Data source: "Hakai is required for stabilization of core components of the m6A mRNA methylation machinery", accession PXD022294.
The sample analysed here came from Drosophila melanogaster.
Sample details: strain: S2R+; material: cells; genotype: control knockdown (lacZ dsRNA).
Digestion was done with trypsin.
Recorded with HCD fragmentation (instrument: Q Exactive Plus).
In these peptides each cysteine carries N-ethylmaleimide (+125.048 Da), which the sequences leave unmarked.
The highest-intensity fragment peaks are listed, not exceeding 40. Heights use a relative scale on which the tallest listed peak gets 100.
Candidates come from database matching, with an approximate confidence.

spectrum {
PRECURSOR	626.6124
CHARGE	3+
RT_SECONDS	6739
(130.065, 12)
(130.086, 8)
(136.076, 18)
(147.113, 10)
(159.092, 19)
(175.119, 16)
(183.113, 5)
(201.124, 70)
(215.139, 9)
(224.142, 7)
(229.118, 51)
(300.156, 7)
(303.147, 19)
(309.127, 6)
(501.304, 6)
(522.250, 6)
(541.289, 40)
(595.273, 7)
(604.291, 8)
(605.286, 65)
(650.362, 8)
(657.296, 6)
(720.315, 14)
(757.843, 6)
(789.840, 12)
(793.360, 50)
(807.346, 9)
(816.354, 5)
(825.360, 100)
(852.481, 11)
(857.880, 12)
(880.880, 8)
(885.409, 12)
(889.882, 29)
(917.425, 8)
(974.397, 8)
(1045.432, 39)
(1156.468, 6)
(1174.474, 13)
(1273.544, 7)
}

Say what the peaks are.
- 825.360: y(14)(2+)
- 201.124: a(2)
- 605.286: y(4)
- 229.118: b(2)
- 793.360: y(14)-64(2+)
- 541.289: y(4)-64
- 889.882: y(15)(2+)
- 303.147: y(4)(2+)
- 159.092: Imm-W
- 175.119: y(1)
- 720.315: y(5)
- 789.840: y(13)(2+)
- 885.409: b(9)
- 857.880: y(15)-64(2+)
- 807.346: y(6)
- 880.880: y(15)-18(2+)
- 300.156: b(3)
- 1273.544: b(12)
- 757.843: y(13)-64(2+)
- 816.354: y(14)-18(2+)

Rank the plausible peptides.
VEAAGRGDEWSDPWM(ox)R
Posterior probability: 0.99
Close rivals: -

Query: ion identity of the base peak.
m/z 825.360 corresponds to y(14)(2+), i.e. the last 14 residues (AAGRGDEWSDPWMR), charge 2+.

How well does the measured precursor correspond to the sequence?
The error is -0.5 ppm relative to the theoretical m/z of 626.6127.